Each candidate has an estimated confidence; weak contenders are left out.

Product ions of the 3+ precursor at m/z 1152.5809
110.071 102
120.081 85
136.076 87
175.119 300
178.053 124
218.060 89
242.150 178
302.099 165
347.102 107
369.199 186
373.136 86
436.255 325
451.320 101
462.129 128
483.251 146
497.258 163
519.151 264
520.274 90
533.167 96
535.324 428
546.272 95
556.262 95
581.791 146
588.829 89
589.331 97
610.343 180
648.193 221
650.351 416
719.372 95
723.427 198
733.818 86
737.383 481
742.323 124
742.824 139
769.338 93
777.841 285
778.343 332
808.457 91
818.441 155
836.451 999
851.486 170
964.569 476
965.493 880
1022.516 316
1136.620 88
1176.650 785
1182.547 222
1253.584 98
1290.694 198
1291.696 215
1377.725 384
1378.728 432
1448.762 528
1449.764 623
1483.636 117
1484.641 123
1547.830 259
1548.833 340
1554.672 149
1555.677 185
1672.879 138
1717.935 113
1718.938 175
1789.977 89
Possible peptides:
  [TMTpro]-MVN[Deamidated]SVEGC[Carbamidomethyl]ADDALAGLVASNPDLQLLQGHR 99%
Modified residues: a TMTpro tag on the N-terminus, deamidation on N3 and carbamidomethylation on C8 | Elemental formula: C139[13C]7H240N40[15N]2O50S2 | Bonds covered: 24 of 29 | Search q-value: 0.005 | Source protein: Triokinase/FMN cyclase (Tkfc, Q8VC30) | Residues: 6-35 | Taxon: Mus musculus | Neutral mass: 3454.721 Da
Labelled peaks: 175.119 [y1], 369.199 [y3], 497.258 [y4], 610.343 [y5], 723.427 [y6], 851.486 [y7], 964.569 [y8], 1176.650 [y10], 588.829 [y10++], 1290.694 [y11], 1377.725 [y12], 1448.762 [y13], 1547.830 [y14], 1717.935 [y16], 436.255 [b1], 535.324 [b2], 650.351 [b3], 737.383 [b4], 836.451 [b5], 965.493 [b6], 1022.516 [b7], 1182.547 [b8], 1253.584 [b9], 1483.636 [b11], 1554.672 [b12], 719.372 [b4-H2O], 818.441 [b5-H2O], 808.457 [a5], 218.060 [internal-GC[Carbamidomethyl]], 242.150 [internal-LQ], 302.099 [internal-ADD], 347.102 [internal-EGC[Carbamidomethyl]], 373.136 [internal-ADDA], 462.129 [internal-C[Carbamidomethyl]ADD], 110.071 [imm H], 589.331 [y10++ isotope], 1291.696 [y11 isotope], 1378.728 [y12 isotope], 1449.764 [y13 isotope], 1484.641 [b11 isotope], 1548.833 [y14 isotope], 1555.677 [b12 isotope], 1718.938 [y16 isotope]

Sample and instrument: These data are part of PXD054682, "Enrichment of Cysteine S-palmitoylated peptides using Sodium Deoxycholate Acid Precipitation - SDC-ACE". The study covers Acyrthosiphon pisum and Mus musculus. Recorded for this sample: material: tissue membrane protein fraction (pooled TMT mix of six tissues); tmt channels: kidney, heart, brain, liver, brown adipose tissue, white adipose tissue (2 replicates each), tissue mixture; extract: SDC-ACE enriched de-palmitoylated peptides; method: TMTpro labelling, high pH RP fractionation, Orbitrap Exploris 480, HCD; fraction: high pH fraction 04. The enzyme used for digestion was trypsin. Which fragmentation method? HCD.